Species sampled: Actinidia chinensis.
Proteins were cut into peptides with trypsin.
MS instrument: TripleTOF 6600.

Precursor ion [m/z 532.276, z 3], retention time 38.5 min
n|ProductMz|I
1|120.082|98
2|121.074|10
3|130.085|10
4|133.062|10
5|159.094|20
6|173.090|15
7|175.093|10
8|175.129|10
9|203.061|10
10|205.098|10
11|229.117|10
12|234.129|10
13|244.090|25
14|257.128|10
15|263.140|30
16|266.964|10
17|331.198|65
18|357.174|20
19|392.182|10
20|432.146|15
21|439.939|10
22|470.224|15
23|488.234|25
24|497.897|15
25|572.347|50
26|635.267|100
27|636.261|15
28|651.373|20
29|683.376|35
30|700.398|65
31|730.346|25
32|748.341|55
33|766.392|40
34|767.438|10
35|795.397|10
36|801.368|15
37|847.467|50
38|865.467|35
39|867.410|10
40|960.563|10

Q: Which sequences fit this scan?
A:
1. DQIYDIFQQLPSK [very strong]

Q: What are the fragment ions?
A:
ion	m/z
y3	331.20
y5	572.35
y6	700.40
y7	847.47
y8	960.56
b2	244.09
b3	357.17
b5	635.27
b6	748.34
y1-NH3	130.09
y6-NH3	683.38
b6-H2O	730.35
DI internal	229.12
IYD internal	392.18
imm. F	120.08

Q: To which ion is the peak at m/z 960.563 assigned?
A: The peak at m/z 960.563 comes from y8, that is, the last 8 residues (IFQQLPSK), charge 1+.

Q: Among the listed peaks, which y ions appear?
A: y3, y5, y6, y7 and y8.

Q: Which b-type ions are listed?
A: b2, b3, b5 and b6.

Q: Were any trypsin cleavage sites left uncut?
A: Missed sites: 0.